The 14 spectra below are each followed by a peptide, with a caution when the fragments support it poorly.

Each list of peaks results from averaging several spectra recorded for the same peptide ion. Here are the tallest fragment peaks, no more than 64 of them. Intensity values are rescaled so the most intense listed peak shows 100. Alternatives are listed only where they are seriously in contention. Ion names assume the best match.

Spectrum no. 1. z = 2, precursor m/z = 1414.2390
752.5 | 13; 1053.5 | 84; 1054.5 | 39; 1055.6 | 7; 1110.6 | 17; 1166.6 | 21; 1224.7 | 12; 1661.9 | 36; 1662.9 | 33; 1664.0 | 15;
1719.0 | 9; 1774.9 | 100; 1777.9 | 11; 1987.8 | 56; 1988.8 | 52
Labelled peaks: y6 (752.5), y9 +TQE (1110.6), y14 (1661.9), y15 +L (1774.9), b6 (1053.5), b7 +L (1166.6), b6 M+1 (1054.5), y14 M+1 (1662.9)
Top candidate: [iTRAQ8plex]-YFPEPDLPEVILTQEYVDSIR (60%); else anything else (40%)

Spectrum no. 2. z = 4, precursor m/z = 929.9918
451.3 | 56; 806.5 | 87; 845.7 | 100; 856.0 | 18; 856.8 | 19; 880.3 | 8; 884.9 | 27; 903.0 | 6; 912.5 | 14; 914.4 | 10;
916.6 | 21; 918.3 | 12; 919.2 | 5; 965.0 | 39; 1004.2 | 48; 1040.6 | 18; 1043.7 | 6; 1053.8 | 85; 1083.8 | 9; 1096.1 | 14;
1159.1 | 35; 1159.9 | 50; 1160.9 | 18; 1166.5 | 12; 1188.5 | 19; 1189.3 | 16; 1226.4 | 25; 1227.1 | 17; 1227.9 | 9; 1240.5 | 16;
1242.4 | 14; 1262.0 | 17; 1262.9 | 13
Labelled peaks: y1 +K[iTRAQ8plex] (451.3), y12^2 (806.5), y13^2 +V (856.0), y15^2 +AM[Oxidation] (965.0), y17^2 +YV (1096.1), y19^2 +AN (1188.5), b8 (1043.7), b14^2 (845.7), b17^2 +VAM[Oxidation] (1004.2), b18^2 +V (1053.8)
Top candidate: [iTRAQ8plex]-GPSPPVGFQVAANYVAM[Oxidation]VPSGQIFDSSLEK[iTRAQ8plex] (90%)
Calculated mass: 3715.9381 Da | Cleavages seen: 8 of 29 | From protein: Peptidyl-prolyl cis-trans isomerase FKBP16-3, chloroplastic (FKBP16-3, O22870) | Position in protein: 118-147

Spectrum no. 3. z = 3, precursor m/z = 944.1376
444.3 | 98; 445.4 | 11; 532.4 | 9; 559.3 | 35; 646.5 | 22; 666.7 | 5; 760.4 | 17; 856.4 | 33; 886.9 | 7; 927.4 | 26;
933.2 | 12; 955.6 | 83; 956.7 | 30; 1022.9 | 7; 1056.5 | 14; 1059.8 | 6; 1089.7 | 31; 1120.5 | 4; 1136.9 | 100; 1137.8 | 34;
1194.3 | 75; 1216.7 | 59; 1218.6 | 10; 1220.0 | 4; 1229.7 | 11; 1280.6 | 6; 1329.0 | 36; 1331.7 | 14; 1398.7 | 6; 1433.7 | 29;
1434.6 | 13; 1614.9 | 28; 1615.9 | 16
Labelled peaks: y4 (444.3), y5 +D (559.3), y11 (1216.7), y12 +D (1331.7), y12^2 (666.7), b2 +[iTRAQ8plex]-QV (532.4), b3 +N (646.5), b6 +LPV (955.6), b10 (1398.7), b12 +TD (1614.9), b13^2 +P (856.4), b18^2 (1136.9), b19^2 +D (1194.3), b22^2 +PTA (1329.0), y4 M+1 (445.4), b6 M+1 (956.7), b12 M+1 (1615.9)
Top candidate: [iTRAQ8plex]-QVNLPVPEGC[Carbamidomethyl]TDPVAENFDPTAR (90%)
Calculated mass: 2829.3910 Da | Cleavages seen: 10 of 22 | From protein: Ribulose bisphosphate carboxylase/oxygenase activase, chloroplastic (RCA, P10896) | Position in protein: 442-464

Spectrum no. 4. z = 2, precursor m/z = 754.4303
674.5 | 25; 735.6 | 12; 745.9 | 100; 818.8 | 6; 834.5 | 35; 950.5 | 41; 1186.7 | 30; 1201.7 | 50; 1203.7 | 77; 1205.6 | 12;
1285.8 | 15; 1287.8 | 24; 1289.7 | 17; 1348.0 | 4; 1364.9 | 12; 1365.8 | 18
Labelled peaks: y7 (834.5), b3 +[iTRAQ8plex]-QQL (674.5), b5 +FE (950.5), prec-H2O^2 (745.9)
Top candidate: [iTRAQ8plex]-QQLFEAIQAR (60%); else anything else (40%)

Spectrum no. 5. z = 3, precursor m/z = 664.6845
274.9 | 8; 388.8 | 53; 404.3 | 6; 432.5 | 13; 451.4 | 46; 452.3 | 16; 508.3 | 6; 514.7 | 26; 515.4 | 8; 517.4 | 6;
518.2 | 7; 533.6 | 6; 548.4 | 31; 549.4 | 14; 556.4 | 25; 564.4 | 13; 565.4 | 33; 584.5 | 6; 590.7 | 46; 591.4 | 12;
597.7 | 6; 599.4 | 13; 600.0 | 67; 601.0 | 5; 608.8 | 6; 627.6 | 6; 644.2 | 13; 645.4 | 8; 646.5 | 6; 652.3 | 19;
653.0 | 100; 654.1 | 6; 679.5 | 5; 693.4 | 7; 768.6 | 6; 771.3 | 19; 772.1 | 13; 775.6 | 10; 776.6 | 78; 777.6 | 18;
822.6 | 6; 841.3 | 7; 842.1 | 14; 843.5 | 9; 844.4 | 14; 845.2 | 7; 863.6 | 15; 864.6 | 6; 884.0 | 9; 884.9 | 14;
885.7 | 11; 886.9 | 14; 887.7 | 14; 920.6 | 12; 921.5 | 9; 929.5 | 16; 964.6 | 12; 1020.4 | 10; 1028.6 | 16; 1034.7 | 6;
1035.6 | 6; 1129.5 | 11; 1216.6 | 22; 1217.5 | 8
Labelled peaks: y1 +K[iTRAQ8plex] (451.4), y2 +L (564.4), y3 +D (679.5), y4 +P (776.6), y4^2 (388.8), y5 +S (863.6), y5^2 (432.5), y6 +T (964.6), b5 (929.5), b6 +V (1028.6), b6^2 (514.7), b7 +T (1129.5), b7^2 (565.4), b8 +S (1216.6), b8^2 (608.8), b7-H2O^2 (556.4), b8-H2O^2 (600.0), y11^2 or b11^2 (771.3), y4 M+1 (777.6), y5 M+1 (864.6), b8 M+1 (1217.5)
Top candidate: [iTRAQ8plex]-FMC[Carbamidomethyl]ADVTSPDLK[iTRAQ8plex] (99%)
Calculated mass: 1991.0317 Da | Cleavages seen: 7 of 11

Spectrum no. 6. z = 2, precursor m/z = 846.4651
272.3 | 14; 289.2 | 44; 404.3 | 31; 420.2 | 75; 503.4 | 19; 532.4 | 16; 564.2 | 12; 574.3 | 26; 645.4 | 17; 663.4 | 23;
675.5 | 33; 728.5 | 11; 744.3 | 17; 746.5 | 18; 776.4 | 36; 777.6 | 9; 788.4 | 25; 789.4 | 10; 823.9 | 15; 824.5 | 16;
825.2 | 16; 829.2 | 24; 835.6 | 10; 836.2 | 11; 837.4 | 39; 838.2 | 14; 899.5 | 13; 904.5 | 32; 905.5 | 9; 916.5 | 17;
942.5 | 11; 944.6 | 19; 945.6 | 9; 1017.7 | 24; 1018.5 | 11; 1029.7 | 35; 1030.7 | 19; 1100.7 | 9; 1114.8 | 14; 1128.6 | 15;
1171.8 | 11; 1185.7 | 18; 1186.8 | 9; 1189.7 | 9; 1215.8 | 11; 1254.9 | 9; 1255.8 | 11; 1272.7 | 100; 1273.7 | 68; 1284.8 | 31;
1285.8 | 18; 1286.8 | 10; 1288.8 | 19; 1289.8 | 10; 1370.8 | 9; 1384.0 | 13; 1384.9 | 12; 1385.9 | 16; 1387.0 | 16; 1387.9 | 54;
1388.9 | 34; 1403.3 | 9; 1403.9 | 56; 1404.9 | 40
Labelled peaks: y2 +NR (289.2), y3 +D (404.3), y4 +V (503.4), y5 +A (574.3), y6 +T (675.5), y7 +L (788.4), y8 +Q (916.5), y9 +L (1029.7), y10 +V (1128.6), y11 +S (1215.8), y12 +G (1272.7), b1 +[iTRAQ8plex]-D (420.2), b3 +GS (564.2), b4 +V (663.4), b5 +L (776.4), b6 +Q (904.5), b7 +L (1017.7), b9 +TA (1189.7), b10 +V (1288.8), b11 +D (1403.9), y2-NH3 (272.3), y8-NH3 (899.5), b4-H2O (645.4), b8-H2O (1100.7), b9-H2O (1171.8), prec-H2O^2 (837.4), b5 M+1 (777.6), y7 M+1 (789.4), b6 M+1 (905.5), b7 M+1 (1018.5), y9 M+1 (1030.7), y12 M+1 (1273.7), b10 M+1 (1289.8), b11 M+1 (1404.9)
Top candidate: [iTRAQ8plex]-DGSVLQLTAVDNR (99%)
Calculated mass: 1690.9157 Da | Cleavages seen: 11 of 12 | From protein: ATP-dependent zinc metalloprotease FTSH 5, chloroplastic (FTSH5, Q9FH02) | Position in protein: 146-158

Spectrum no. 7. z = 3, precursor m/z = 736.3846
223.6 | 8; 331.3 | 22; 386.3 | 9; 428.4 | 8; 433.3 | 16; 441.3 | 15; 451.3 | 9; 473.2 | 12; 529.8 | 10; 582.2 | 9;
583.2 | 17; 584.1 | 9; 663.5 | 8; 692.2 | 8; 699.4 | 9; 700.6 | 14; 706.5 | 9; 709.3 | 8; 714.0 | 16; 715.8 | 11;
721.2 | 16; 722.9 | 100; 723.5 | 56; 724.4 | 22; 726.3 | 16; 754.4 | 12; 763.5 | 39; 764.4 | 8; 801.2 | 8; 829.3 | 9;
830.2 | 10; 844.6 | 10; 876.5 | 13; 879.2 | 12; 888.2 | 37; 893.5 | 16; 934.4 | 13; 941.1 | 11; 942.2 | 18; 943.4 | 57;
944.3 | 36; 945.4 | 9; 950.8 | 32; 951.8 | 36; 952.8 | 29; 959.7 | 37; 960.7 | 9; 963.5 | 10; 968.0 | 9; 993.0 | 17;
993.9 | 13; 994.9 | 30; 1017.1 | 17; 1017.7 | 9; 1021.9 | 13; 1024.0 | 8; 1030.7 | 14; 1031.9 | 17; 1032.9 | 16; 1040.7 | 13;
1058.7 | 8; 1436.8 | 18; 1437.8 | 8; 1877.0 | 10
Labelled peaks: y2 +RR (331.3), y3^2 +D (223.6), y6^2 +PID (386.3), y12^2 (722.9), y15^2 +GAD (844.6), y16^2 +S (888.2), b1 +[iTRAQ8plex]-Q (433.3), b5 (763.5), b6 +I (876.5), b7 +S (963.5), b9^2 +IS (582.2), b11 +C[Carbamidomethyl]I (1436.8), b15 (1877.0), b16^2 +R (1017.1), y3-H2O (428.4), y6-NH3 (754.4), y12-H2O^2 (714.0), y16-H2O^2 (879.2), b8-H2O (1058.7), b8-H2O^2 (529.8), b5 M+1 (764.4), b11 M+1 (1437.8)
Top candidate: [iTRAQ8plex]-QSGADISISC[Carbamidomethyl]IPIDDRR (99%)
Calculated mass: 2206.1319 Da | Cleavages seen: 10 of 16 | From protein: Glucose-1-phosphate adenylyltransferase large subunit 1, chloroplastic (ADG2, P55229) | Position in protein: 234-250

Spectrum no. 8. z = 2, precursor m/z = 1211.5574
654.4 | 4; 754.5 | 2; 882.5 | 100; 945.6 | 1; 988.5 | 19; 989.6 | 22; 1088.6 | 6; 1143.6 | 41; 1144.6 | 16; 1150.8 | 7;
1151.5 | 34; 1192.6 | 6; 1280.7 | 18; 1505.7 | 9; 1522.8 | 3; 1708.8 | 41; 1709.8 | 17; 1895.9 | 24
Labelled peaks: y8 (882.5), y11 +GGF (1143.6), y15 (1505.7), b4 (754.5), b6 +YA (988.5), b7 +Y (1151.5), b14 (1708.8), b12-H2O (1522.8), y11 M+1 (1144.6), b14 M+1 (1709.8)
Top candidate: [iTRAQ8plex]-C[Carbamidomethyl]SSDYAYGAGGFPAWGIQPN (90%)
Calculated mass: 2421.1003 Da | Cleavages seen: 7 of 19 | From protein: Peptidyl-prolyl cis-trans isomerase FKBP12 (FKBP12, Q8LGG0) | Position in protein: 80-99

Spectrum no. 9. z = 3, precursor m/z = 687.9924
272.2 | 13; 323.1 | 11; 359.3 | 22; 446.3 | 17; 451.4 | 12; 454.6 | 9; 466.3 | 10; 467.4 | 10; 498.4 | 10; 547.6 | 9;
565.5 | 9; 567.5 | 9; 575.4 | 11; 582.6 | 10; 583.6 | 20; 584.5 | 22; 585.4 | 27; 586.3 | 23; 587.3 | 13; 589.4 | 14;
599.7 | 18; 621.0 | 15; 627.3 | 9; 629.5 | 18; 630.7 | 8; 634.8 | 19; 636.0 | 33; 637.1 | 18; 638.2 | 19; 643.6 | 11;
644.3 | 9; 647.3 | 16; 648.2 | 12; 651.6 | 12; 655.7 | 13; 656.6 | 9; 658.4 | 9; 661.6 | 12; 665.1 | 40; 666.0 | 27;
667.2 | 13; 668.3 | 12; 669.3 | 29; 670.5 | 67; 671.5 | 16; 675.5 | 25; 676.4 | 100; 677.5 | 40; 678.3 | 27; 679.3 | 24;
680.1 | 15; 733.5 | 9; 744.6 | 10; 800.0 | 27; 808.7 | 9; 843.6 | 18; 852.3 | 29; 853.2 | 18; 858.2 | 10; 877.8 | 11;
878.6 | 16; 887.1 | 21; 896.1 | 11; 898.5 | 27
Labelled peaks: y2 +PR (272.2), y3 +S (359.3), y4 +S (446.3), y5 +E (575.4), y7 +GT (733.5), y16^2 (808.7), b4 (589.4), b11^2 (665.1), b13^2 +GT (744.6), b16^2 +ESS (896.1), b5-H2O or y6-H2O (658.4), y6 or b5 (676.4)
Top candidate: [iTRAQ8plex]-AAAASSYSDNSGTESSPR (99%)
Calculated mass: 2060.9554 Da | Cleavages seen: 7 of 17 | From protein: Dynamin-2A (DRP2A, Q9SE83) | Position in protein: 822-839

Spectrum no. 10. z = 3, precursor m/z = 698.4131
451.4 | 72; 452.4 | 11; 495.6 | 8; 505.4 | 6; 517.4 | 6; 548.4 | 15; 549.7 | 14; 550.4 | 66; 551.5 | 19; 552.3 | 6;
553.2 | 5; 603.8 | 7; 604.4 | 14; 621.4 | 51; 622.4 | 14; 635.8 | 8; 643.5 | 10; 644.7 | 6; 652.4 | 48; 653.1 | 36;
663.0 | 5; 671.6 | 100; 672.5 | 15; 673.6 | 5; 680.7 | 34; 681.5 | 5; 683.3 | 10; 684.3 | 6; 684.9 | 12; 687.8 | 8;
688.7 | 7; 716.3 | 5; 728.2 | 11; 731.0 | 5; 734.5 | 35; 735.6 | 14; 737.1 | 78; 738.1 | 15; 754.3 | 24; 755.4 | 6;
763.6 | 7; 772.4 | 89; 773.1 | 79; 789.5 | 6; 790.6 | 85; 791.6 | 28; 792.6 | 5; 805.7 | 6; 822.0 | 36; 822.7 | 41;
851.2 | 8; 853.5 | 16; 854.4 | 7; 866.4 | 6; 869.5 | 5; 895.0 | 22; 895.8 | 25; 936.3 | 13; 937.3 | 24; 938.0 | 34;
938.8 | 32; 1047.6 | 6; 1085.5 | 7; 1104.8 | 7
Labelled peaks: y1 +K[iTRAQ8plex] (451.4), y2 +V (550.4), y3 +A (621.4), y4 +L (734.5), y5 +A (805.7), y7^2 +PS (495.6), y10^2 +PC[Carbamidomethyl]G (652.4), b2 +[iTRAQ8plex]-TV (505.4), b5 +VSV (790.6), b7 +PC[Carbamidomethyl] (1047.6), b8 +G (1104.8), b11^2 +PSA (680.7), b12^2 +L (737.1), b13^2 +A (772.4), b14^2 +V (822.0), y10-H2O^2 (643.5), b6-H2O (869.5), b11-H2O^2 (671.6), y1 M+1 (452.4), y2 M+1 (551.5), y3 M+1 (622.4), y4 M+1 (735.6), b5 M+1 (791.6)
Top candidate: [iTRAQ8plex]-TVVSVPC[Carbamidomethyl]GPSALAVK[iTRAQ8plex] (99%)
Calculated mass: 2092.2176 Da | Cleavages seen: 9 of 14 | From protein: Fructose-bisphosphate aldolase 3, chloroplastic (FBA3, Q9ZU52) | Position in protein: 181-195

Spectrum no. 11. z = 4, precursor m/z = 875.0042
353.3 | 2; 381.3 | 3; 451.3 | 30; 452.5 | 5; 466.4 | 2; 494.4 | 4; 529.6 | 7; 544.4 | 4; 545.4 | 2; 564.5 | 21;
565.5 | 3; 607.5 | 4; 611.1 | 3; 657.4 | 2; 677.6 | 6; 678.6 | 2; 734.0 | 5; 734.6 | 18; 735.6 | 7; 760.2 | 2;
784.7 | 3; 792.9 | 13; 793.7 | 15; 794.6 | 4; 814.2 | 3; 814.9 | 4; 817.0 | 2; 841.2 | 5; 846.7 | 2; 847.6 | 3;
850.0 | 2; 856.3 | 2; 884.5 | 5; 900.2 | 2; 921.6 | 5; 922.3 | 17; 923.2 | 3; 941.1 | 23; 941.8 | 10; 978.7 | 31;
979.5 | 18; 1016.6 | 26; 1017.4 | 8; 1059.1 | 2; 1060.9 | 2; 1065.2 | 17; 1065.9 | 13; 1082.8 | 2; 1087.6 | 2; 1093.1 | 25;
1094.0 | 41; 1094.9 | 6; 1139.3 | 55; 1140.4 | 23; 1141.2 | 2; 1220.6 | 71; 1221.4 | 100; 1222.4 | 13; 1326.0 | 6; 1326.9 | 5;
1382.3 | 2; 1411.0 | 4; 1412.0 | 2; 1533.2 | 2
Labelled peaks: y1 +K[iTRAQ8plex] (451.3), y2 +L (564.5), y3 +L (677.6), y4 +G (734.6), y7^2 +PLL (529.6), y8^2 +Y (611.1), b12^2 (793.7), b16^2 (978.7), b18^2 +HA (1082.8), b19^2 +L (1139.3), b22^2 +YPL (1326.0), b23^2 +L (1382.3), b24^2 +G (1411.0), b14-H2O^2 (884.5), b20^2 or y8 (1220.6), y1 M+1 (452.5), y2 M+1 (565.5), y3 M+1 (678.6), y4 M+1 (735.6)
Top candidate: [iTRAQ8plex]-AAIGTM[Oxidation]DYIIDTISAVHALYPLLGLLK[iTRAQ8plex] (90%)
Calculated mass: 3495.9876 Da | Cleavages seen: 10 of 26 | From protein: Probable cinnamyl alcohol dehydrogenase 9 (CAD9, P42734) | Position in protein: 243-269

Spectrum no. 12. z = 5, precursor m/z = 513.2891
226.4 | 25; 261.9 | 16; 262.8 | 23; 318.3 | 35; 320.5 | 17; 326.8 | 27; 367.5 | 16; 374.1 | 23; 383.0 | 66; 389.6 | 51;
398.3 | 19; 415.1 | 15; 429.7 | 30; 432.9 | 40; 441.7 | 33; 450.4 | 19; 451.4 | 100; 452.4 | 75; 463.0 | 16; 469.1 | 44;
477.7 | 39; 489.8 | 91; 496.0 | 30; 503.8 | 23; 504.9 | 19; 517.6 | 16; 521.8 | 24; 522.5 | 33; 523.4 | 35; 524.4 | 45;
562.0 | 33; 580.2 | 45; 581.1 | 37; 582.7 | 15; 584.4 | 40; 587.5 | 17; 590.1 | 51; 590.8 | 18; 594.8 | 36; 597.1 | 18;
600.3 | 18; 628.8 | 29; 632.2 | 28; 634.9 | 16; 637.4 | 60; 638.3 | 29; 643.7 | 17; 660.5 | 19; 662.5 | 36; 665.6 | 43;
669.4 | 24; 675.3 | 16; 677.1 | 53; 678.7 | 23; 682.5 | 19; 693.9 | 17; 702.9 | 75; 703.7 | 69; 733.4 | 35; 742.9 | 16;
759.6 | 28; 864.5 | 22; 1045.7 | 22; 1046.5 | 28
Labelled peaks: y1 +K[iTRAQ8plex] (451.4), y1^2 (226.4), y2 +A (522.5), y2^2 (261.9), y3^2 +L (318.3), y4^2 +E (383.0), y8^2 (597.1), y10^2 +PD (702.9), y11^2 +L (759.6), b3 +[iTRAQ8plex]-FET (682.5), b6 +LSY (1045.7), b8^2 +LP (628.8), b5-H2O (864.5), b9-H2O^2 (677.1)
Top candidate: [iTRAQ8plex]-FETLSYLPDLTDVELAK[iTRAQ8plex] (99%)
Calculated mass: 2561.4090 Da | Cleavages seen: 9 of 16 | From protein: Ribulose bisphosphate carboxylase small subunit 1B, chloroplastic (RBCS-1B, P10796) | Position in protein: 67-83

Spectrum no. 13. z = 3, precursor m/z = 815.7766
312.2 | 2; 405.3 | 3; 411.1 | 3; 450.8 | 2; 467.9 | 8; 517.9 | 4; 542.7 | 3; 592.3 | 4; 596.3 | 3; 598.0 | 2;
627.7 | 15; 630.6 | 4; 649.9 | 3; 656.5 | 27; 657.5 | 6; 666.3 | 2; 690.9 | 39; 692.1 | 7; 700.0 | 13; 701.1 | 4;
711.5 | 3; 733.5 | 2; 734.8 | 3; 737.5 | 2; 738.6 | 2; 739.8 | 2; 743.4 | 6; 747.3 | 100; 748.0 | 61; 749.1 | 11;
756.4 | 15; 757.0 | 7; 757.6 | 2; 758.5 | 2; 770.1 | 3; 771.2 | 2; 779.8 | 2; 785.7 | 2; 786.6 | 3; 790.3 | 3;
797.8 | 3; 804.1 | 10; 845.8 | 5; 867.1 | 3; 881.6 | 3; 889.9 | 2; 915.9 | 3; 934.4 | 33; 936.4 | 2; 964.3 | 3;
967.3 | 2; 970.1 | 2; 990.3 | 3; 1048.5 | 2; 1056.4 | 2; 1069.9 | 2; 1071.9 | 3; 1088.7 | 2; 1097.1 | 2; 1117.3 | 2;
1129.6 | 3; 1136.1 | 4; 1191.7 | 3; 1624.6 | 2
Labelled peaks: y7 (934.4), y7^2 (467.9), y10 +GSL (1191.7), y10^2 (596.3), b9^2 (627.7), b10^2 +G (656.5), b11^2 +S (700.0), b12^2 +L (756.4), b17^2 (1071.9), b18^2 +E (1136.1), b11-H2O^2 (690.9), b12-H2O^2 (747.3), b13-H2O^2 or y14-NH3^2 (804.1)
Top candidate: [iTRAQ8plex]-TVGFLDFVAGSLIPFC[Carbamidomethyl]LER (60%); else anything else (40%)

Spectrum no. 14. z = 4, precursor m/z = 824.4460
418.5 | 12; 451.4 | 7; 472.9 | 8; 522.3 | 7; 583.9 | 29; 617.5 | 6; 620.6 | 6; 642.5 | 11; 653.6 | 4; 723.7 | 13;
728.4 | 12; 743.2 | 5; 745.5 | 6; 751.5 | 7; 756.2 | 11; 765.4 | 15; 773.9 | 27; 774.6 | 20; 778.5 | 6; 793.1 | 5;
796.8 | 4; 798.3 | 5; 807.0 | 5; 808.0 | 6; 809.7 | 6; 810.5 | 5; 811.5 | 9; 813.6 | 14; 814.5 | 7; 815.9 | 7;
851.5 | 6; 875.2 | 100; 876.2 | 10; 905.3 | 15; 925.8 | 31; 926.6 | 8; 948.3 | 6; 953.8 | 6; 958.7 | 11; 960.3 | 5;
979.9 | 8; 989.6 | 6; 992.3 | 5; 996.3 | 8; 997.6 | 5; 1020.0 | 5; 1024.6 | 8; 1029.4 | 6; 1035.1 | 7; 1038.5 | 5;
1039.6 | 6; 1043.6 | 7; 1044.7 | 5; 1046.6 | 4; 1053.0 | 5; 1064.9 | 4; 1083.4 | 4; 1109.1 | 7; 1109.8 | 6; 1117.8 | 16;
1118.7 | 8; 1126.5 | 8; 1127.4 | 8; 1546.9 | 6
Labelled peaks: y7 (851.5), y8^2 +K[iTRAQ8plex] (642.5), y10^2 +GD (728.4), y13^2 +PPV (875.2), y13^3 (583.9), y14^2 +T (925.8), y15^2 +Q (989.6), y16^2 +N (1046.6), y17^2 +C[Carbamidomethyl] (1126.5), b1 +[iTRAQ8plex]-L (418.5), b5 (813.6), b7 +MV (1043.6), b10^2 +C[Carbamidomethyl]NQ (723.7), b11 +T (1546.9), b11^2 (773.9), y17-H2O^2 (1117.8), b5 M+1 (814.5), b7 M+1 (1044.7)
Top candidate: [iTRAQ8plex]-LPVAQMVC[Carbamidomethyl]NQTPPVGDK[iTRAQ8plex]PSLMTFR (90%)
Calculated mass: 3293.7548 Da | Cleavages seen: 10 of 23 | From protein: Probable cytosolic oligopeptidase A (CYOP, Q949P2) | Position in protein: 453-476

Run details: organism=Arabidopsis thaliana. Fragmentation used: CID. Fragment m/z values are accurate only to about 0.5.